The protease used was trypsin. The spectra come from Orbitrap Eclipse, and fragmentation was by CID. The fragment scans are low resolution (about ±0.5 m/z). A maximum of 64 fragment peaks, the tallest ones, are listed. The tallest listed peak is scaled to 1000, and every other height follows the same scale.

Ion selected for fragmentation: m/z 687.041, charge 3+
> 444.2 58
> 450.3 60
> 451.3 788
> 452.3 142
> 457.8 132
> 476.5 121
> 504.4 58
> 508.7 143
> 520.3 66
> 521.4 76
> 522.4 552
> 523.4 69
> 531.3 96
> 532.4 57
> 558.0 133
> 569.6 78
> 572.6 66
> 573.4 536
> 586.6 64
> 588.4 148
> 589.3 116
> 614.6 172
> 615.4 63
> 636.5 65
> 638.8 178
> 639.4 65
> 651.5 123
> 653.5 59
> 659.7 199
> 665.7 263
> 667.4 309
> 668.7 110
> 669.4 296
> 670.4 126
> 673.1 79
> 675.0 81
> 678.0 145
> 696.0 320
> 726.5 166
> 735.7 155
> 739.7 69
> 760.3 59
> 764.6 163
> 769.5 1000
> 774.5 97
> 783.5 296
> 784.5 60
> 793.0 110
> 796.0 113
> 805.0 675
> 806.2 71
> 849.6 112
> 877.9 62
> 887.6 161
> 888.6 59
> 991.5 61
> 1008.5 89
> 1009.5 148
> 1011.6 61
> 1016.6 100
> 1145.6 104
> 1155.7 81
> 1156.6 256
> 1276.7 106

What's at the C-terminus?
Lysine, symbol K.

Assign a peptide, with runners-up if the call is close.
[TMTpro]-LINEIEEMGGM[Oxidation]AK[TMTpro]
Confidence: 0.99
Other possibilities: none in contention

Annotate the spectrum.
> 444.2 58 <unknown>
> 450.3 60 <unknown>
> 451.3 788 <y1>
> 452.3 142 <y1 M+1>
> 457.8 132 <y6(2+)>
> 476.5 121 <unknown>
> 504.4 58 <y2-H2O>
> 508.7 143 <unknown>
> 520.3 66 <unknown>
> 521.4 76 <unknown>
> 522.4 552 <y2>
> 523.4 69 <y2 M+1>
> 531.3 96 <b2>
> 532.4 57 <unknown>
> 558.0 133 <unknown>
> 569.6 78 <unknown>
> 572.6 66 <unknown>
> 573.4 536 <b7(2+)>
> 586.6 64 <unknown>
> 588.4 148 <unknown>
> 589.3 116 <unknown>
> 614.6 172 <unknown>
> 615.4 63 <unknown>
> 636.5 65 <unknown>
> 638.8 178 <b8(2+)>
> 639.4 65 <unknown>
> 651.5 123 <unknown>
> 653.5 59 <unknown>
> 659.7 199 <unknown>
> 665.7 263 <unknown>
> 667.4 309 <b9(2+)>
> 668.7 110 <unknown>
> 669.4 296 <y3>
> 670.4 126 <y3 M+1>
> 673.1 79 <unknown>
> 675.0 81 <unknown>
> 678.0 145 <unknown>
> 696.0 320 <b10(2+)>
> 726.5 166 <y4>
> 735.7 155 <unknown>
> 739.7 69 <unknown>
> 760.3 59 <unknown>
> 764.6 163 <unknown>
> 769.5 1000 <b11(2+)>
> 774.5 97 <b4>
> 783.5 296 <y5>
> 784.5 60 <y5 M+1>
> 793.0 110 <unknown>
> 796.0 113 <b12-H2O(2+)>
> 805.0 675 <b12(2+)>
> 806.2 71 <unknown>
> 849.6 112 <unknown>
> 877.9 62 <unknown>
> 887.6 161 <b5>
> 888.6 59 <b5 M+1>
> 991.5 61 <unknown>
> 1008.5 89 <unknown>
> 1009.5 148 <unknown>
> 1011.6 61 <unknown>
> 1016.6 100 <b6>
> 1145.6 104 <b7>
> 1155.7 81 <unknown>
> 1156.6 256 <unknown>
> 1276.7 106 <b8>

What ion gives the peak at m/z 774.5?
The ion b4 gives the peak at m/z 774.5; it corresponds to the first 4 residues (LINE), charge 1+.

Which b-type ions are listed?
b2, b4, b5, b6, b7, b8, b9, b10, b11 and b12.

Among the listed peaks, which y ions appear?
y1, y2, y3, y4, y5 and y6.